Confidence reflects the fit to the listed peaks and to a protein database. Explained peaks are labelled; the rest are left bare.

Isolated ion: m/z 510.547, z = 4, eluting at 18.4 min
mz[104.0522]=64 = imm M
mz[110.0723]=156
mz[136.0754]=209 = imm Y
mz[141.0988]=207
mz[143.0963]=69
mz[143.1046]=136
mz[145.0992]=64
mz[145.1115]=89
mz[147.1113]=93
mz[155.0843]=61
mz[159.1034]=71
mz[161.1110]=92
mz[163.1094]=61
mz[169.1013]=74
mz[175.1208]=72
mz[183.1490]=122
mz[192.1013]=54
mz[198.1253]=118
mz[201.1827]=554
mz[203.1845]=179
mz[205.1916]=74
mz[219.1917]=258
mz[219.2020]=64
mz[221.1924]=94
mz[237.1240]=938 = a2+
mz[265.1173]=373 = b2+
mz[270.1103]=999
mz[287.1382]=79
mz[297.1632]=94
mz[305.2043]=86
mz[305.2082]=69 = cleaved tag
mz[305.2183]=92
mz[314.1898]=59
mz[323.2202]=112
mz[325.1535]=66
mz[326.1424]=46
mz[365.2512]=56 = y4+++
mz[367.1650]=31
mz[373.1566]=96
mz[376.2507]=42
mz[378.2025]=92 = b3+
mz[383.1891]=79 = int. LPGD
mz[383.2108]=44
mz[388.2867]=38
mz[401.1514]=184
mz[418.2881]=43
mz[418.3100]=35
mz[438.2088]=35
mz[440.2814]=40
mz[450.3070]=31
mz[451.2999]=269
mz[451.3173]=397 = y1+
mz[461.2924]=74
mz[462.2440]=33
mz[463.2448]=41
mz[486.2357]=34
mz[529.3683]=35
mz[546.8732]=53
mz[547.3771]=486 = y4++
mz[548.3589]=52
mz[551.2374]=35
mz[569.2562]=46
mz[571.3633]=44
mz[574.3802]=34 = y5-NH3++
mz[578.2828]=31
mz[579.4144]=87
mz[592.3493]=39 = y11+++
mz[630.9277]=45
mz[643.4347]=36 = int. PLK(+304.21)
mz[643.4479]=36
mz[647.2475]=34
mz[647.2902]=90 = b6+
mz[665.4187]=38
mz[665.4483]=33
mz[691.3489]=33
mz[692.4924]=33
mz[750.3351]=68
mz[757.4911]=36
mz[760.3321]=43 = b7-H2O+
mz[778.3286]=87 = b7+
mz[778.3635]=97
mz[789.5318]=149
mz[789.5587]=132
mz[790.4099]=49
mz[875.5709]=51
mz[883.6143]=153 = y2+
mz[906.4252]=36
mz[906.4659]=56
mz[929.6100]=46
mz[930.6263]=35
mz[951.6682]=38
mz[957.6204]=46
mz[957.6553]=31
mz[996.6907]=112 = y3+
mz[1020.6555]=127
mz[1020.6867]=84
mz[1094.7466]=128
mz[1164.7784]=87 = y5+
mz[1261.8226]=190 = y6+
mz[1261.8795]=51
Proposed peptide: TYLPGDMPAPLK(+304.21)K(+304.21) (confidence 99%)
Theoretical neutral mass: 2038.1746 Da
Share of listed intensity explained: 33%
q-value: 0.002
Neutral mass: 2038.159 Da

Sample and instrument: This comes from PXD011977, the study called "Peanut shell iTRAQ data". The biological source of the sample is Arachis hypogaea. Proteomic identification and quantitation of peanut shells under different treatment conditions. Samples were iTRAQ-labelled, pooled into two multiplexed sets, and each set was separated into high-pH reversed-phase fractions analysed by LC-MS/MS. The sample: run type: fraction series; material: shell; extract: high-pH reversed-phase peptide fraction; itraq channels: mixed treatment conditions. The digest was prepared with trypsin. Run on TripleTOF 5600.